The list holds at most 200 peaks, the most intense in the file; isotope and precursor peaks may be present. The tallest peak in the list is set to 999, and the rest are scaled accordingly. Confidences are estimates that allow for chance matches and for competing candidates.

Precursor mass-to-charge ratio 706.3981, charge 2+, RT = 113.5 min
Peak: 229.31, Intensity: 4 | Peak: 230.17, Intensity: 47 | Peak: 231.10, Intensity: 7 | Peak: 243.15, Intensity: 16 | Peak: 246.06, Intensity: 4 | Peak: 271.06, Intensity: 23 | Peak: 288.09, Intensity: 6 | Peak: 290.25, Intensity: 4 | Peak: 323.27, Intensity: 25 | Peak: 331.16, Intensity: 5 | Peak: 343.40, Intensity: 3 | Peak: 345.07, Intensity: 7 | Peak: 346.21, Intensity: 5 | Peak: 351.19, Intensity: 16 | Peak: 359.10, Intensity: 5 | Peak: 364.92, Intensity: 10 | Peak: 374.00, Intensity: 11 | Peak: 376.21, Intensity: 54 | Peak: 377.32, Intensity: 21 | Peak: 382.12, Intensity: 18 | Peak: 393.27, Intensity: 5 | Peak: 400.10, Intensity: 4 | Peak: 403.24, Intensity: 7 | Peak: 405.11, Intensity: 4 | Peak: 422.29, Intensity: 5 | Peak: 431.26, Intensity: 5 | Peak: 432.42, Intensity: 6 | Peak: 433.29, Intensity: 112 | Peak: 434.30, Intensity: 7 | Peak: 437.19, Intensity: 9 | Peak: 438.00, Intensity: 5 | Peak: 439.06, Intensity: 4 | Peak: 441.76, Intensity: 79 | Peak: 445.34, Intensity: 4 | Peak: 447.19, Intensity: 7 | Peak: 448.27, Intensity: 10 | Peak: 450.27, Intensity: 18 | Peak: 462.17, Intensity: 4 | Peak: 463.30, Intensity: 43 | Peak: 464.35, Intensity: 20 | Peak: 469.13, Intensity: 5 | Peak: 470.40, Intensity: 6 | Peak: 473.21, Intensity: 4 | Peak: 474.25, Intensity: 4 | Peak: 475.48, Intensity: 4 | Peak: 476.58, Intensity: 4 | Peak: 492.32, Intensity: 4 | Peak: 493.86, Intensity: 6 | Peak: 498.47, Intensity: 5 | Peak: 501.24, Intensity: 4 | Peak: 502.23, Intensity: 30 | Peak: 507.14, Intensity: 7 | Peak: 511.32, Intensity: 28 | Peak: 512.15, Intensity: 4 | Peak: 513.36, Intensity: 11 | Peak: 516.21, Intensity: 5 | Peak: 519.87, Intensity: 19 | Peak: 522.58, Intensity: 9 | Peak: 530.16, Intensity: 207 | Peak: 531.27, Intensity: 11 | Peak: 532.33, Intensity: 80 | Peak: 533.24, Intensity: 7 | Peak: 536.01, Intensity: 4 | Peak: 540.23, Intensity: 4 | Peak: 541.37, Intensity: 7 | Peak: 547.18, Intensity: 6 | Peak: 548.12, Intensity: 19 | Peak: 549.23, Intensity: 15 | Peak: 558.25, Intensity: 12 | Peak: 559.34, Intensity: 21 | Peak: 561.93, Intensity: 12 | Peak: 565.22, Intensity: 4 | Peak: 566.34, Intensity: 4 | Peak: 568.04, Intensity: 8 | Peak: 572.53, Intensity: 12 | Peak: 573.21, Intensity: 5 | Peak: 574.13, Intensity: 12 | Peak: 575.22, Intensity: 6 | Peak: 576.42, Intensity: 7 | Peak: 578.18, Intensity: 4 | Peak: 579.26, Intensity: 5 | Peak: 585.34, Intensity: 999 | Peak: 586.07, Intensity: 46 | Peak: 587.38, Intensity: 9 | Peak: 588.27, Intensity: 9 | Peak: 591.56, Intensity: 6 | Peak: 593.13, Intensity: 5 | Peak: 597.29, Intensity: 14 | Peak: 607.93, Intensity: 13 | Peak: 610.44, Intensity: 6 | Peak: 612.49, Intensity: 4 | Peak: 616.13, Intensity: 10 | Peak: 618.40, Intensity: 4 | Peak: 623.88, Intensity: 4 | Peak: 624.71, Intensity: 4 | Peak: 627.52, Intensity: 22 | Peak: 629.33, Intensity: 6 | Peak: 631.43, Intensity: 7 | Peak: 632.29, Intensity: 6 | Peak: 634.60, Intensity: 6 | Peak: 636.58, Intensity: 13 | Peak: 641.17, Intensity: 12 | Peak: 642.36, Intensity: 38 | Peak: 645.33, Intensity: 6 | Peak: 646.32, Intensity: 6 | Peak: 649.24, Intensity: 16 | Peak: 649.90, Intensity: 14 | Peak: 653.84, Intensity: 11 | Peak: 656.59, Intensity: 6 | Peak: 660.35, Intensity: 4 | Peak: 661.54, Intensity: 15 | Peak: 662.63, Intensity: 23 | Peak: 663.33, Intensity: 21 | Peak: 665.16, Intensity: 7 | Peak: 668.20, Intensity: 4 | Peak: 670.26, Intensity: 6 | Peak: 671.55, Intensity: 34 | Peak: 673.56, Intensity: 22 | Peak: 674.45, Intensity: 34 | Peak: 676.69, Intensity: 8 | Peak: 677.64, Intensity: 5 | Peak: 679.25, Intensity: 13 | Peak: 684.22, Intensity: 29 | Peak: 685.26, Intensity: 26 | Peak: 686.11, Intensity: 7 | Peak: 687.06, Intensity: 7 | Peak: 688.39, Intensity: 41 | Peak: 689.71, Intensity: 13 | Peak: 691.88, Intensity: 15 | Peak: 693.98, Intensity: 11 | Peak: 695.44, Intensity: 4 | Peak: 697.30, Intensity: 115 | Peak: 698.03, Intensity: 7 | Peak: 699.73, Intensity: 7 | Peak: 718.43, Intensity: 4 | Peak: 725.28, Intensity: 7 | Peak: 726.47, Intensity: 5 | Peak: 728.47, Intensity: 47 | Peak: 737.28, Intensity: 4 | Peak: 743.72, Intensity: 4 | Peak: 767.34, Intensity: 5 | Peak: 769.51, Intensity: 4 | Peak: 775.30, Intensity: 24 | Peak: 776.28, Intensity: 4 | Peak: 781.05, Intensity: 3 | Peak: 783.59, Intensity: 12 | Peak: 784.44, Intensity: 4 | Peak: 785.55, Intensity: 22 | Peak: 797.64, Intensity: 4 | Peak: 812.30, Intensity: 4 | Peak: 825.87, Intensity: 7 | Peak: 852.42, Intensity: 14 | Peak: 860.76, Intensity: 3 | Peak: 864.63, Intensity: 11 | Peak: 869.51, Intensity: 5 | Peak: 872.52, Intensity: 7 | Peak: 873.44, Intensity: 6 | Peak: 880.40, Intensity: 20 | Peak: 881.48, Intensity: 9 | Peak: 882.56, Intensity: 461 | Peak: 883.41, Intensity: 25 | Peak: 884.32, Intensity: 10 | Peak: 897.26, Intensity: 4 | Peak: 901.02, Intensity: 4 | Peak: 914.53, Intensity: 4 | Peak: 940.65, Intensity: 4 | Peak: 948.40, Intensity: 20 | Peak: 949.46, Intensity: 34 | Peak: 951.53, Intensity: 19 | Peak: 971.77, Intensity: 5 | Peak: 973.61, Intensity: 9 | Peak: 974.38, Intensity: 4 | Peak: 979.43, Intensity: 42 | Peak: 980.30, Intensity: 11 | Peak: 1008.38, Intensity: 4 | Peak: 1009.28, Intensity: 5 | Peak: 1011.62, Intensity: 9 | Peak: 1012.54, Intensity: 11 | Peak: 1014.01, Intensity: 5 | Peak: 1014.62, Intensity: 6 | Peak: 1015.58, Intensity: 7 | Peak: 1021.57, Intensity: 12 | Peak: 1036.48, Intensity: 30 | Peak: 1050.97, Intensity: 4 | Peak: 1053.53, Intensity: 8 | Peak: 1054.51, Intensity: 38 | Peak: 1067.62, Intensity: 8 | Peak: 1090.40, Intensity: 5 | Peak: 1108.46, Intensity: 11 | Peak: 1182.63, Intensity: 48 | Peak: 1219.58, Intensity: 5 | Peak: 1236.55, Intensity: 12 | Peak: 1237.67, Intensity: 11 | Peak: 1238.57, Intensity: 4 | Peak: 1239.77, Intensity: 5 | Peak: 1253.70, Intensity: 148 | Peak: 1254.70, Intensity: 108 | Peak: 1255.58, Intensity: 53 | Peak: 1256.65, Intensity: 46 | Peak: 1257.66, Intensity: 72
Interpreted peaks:
ion	m/z
y1 +K[TMT6plex]	376.21
y2 +G	433.29
y3 +V	532.33
y5 +PV	728.47
y6 +G	785.55
y7 +P	882.56
y7++	441.76
y9++ +MR	585.34
b4	530.16
b6 +PG	684.22
b9 +PVV	979.43
b10 +G	1036.48
a4	502.23
precursor-H2O++	697.30
y2 isotope	434.30
b4 isotope	531.27
y3 isotope	533.24
y7 isotope	883.41
b9 isotope	980.30
Best match: [Acetyl]-AEMRPGPVVGK[TMT6plex]
Match confidence: 0.99
Modifications: acetylation on the N-terminus and a TMT 6/10/11-plex tag on K11 | Calculated monoisotopic mass: 1410.7856 Da | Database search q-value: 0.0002 | Protein match: Alpha-tocopherol transfer protein (Ttpa, P41034) | Location: 2-12 | Taxon: Rattus norvegicus | Residues the ladder does not order: A1-E2, M3-R4, P7-V8

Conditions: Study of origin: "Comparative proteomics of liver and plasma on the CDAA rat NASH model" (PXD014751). Material from Rattus norvegicus was analysed. The sample: strain: Han Wistar (RjHan:WI); time: 12 weeks on diet; diet: CDAA and CSAA animals mixed in one TMT plex. Proteins were cut into peptides with trypsin. MS2 spectra: CID, acquired on Orbitrap Fusion Lumos. Fragments were measured at unit resolution, so match them within 0.5 m/z.